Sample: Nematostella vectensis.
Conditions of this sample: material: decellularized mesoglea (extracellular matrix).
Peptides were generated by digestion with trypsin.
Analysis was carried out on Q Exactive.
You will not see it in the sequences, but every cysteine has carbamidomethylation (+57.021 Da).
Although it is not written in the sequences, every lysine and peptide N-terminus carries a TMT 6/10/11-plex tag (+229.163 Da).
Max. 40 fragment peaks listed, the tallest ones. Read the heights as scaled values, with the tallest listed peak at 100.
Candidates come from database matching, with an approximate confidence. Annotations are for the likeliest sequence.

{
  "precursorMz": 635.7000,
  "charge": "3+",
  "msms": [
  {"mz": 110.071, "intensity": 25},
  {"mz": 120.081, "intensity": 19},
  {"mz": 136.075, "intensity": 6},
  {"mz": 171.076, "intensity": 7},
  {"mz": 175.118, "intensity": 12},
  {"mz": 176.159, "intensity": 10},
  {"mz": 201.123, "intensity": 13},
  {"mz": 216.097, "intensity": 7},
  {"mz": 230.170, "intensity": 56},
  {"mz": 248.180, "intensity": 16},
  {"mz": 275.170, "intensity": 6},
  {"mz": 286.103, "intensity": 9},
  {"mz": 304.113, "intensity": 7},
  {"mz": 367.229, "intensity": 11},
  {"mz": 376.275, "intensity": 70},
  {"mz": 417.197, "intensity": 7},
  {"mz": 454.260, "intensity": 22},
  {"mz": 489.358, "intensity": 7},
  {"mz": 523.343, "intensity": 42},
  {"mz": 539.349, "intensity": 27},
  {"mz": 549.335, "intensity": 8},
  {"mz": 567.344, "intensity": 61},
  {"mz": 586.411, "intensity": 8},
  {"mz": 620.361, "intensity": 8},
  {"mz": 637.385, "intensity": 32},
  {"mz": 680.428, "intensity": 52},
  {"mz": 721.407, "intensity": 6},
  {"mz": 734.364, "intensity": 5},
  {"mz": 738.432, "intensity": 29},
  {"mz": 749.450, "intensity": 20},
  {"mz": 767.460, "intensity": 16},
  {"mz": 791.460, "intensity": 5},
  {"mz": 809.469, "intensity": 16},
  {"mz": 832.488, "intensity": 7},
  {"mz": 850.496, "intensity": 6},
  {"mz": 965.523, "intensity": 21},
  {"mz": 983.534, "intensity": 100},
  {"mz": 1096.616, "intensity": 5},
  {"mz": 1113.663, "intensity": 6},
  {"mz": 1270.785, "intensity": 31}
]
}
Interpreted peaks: 110.071 H immonium; 120.081 F immonium; 201.123 int(SI); 216.097 int(TN); 230.170 cleaved tag; 275.170 b3-H2O++; 286.103 int(STD-H2O); 304.113 int(STD); 367.229 b1; 376.275 y1; 417.197 int(LSTD); 454.260 b2; 523.343 y2; 539.349 a3; 549.335 b3-H2O; 567.344 b3; 620.361 y3-NH3; 637.385 y3; 680.428 b4; 721.407 y4-NH3; 738.432 y4; 749.450 b5-H2O; 767.460 b5; 791.460 y5-H2O; 809.469 y5; 850.496 b6-H2O; 965.523 b7-H2O; 983.534 b7; 1096.616 b8
Call: HSILSTDLATNFK
Est. probability: 0.99
Mods: only the fixed ones
Mass error: +0.5 ppm
Explained intensity: 86%
Bond coverage: 11 of 12
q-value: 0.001
Protein's organism: Nematostella vectensis